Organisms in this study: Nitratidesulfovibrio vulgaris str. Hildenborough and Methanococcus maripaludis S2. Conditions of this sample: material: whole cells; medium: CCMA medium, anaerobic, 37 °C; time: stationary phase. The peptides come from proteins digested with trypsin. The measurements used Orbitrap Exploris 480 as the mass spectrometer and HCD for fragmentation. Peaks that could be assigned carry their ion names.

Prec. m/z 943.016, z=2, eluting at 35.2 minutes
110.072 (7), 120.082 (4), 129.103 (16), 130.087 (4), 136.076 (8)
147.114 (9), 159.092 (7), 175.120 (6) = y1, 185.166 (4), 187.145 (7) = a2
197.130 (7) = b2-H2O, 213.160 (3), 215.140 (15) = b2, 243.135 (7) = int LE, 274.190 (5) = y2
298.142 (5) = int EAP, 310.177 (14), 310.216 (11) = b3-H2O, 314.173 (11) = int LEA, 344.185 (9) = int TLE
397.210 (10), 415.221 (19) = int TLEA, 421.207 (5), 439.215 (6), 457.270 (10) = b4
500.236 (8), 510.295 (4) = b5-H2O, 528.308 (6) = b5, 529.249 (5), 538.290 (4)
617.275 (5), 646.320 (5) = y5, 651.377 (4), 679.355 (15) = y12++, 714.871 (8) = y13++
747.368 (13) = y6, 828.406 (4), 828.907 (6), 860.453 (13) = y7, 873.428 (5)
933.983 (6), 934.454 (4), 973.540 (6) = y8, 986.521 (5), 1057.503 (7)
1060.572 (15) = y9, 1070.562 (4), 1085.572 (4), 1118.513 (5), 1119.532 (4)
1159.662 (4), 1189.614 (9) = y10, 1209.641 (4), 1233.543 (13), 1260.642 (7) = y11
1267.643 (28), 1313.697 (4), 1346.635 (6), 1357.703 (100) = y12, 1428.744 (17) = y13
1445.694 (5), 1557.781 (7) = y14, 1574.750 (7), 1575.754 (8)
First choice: ITLEAPAESLLTNEEVR
P(correct): 0.90
Other possibilities: nothing close
Mods: none; Monoisotopic mass: 1883.9840 Da; From protein: High-affinity branched-chain amino acid ABC transporter ATP-binding protein (DVU_0551, Q72EM6); Protein positions: 212-228; Organism: Nitratidesulfovibrio vulgaris; Residues whose order the peaks leave open: I1-T2, N13-E15
Further peaks fit a co-eluting peptide: LDNDRELFDDIVEYK (2+), giving y1 147.114, y2 310.177, y4 538.290, y5 651.377, b9 1118.513, b10 1233.543, b11 1346.635, b12 1445.694, b13 1574.750